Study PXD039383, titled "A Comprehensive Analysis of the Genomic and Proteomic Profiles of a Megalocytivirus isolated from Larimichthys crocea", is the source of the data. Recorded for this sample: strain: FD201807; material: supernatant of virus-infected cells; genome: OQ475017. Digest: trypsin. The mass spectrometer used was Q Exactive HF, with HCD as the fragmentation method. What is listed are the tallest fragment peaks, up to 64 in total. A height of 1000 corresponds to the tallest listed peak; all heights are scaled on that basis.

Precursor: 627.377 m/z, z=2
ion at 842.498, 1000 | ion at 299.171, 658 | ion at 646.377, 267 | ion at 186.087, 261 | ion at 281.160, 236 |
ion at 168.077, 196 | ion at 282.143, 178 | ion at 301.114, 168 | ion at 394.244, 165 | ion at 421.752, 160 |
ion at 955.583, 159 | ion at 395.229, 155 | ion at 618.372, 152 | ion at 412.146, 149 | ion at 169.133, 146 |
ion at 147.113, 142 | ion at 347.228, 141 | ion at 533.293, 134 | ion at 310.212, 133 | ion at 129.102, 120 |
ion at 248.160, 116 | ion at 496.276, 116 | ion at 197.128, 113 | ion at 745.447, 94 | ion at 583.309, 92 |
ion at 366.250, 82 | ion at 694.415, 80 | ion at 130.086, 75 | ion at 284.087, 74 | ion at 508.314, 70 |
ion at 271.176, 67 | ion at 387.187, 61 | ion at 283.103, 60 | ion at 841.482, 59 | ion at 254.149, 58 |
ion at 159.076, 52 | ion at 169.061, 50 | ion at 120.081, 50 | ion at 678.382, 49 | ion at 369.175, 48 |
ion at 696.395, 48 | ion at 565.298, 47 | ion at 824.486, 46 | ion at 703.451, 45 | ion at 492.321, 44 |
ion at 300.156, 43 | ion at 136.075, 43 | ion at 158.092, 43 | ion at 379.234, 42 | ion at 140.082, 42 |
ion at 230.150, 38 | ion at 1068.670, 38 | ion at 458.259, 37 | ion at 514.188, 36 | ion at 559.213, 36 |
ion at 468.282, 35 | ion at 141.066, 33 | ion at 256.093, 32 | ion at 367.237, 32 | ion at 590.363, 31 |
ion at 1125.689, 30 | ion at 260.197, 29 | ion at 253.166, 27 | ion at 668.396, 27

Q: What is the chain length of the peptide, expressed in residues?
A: 11 amino acid residues.

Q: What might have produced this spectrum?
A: QGLLPVLE[Carbamidomethyl]SLK
Confidence: 90%

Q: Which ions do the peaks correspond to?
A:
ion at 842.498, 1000 y7+ | ion at 299.171, 658 b3+ | ion at 646.377, 267 y5+ | ion at 186.087, 261 b2+ | ion at 281.160, 236 b3-H2O+ |
ion at 168.077, 196 b2-H2O+ | ion at 282.143, 178 b3-NH3+ | ion at 301.114, 168 ? | ion at 394.244, 165 b4-H2O+ | ion at 421.752, 160 y7++ |
ion at 955.583, 159 y8+ | ion at 395.229, 155 b4-NH3+ | ion at 618.372, 152 prec-H2O++ | ion at 412.146, 149 ? | ion at 169.133, 146 PV-CO internal |
ion at 147.113, 142 y1+ | ion at 347.228, 141 y3+ | ion at 533.293, 134 y4+ | ion at 310.212, 133 LPV internal | ion at 129.102, 120 y1-H2O+ |
ion at 248.160, 116 ? | ion at 496.276, 116 PVLE[Carbamidomethyl] internal | ion at 197.128, 113 PV internal | ion at 745.447, 94 y6+ | ion at 583.309, 92 PVLE[Carbamidomethyl]S internal |
ion at 366.250, 82 ? | ion at 694.415, 80 ? | ion at 130.086, 75 y1-NH3+ | ion at 284.087, 74 ? | ion at 508.314, 70 ? |
ion at 271.176, 67 a3+ | ion at 387.187, 61 LE[Carbamidomethyl]S internal | ion at 283.103, 60 ? | ion at 841.482, 59 ? | ion at 254.149, 58 ? |
ion at 159.076, 52 ? | ion at 169.061, 50 b2-NH3+ | ion at 120.081, 50 ? | ion at 678.382, 49 ? | ion at 369.175, 48 LE[Carbamidomethyl]S-H2O internal |
ion at 696.395, 48 PVLE[Carbamidomethyl]SL internal | ion at 565.298, 47 ? | ion at 824.486, 46 y7-H2O+ | ion at 703.451, 45 b7-H2O+ | ion at 492.321, 44 ? |
ion at 300.156, 43 LE[Carbamidomethyl] internal | ion at 136.075, 43 ? | ion at 158.092, 43 a2+ | ion at 379.234, 42 ? | ion at 140.082, 42 ? |
ion at 230.150, 38 ? | ion at 1068.670, 38 y9+ | ion at 458.259, 37 ? | ion at 514.188, 36 ? | ion at 559.213, 36 ? |
ion at 468.282, 35 ? | ion at 141.066, 33 ? | ion at 256.093, 32 ? | ion at 367.237, 32 ? | ion at 590.363, 31 b6-H2O+ |
ion at 1125.689, 30 y10+ | ion at 260.197, 29 y2+ | ion at 253.166, 27 ? | ion at 668.396, 27 ?

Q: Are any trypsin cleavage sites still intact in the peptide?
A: Missed sites: 0.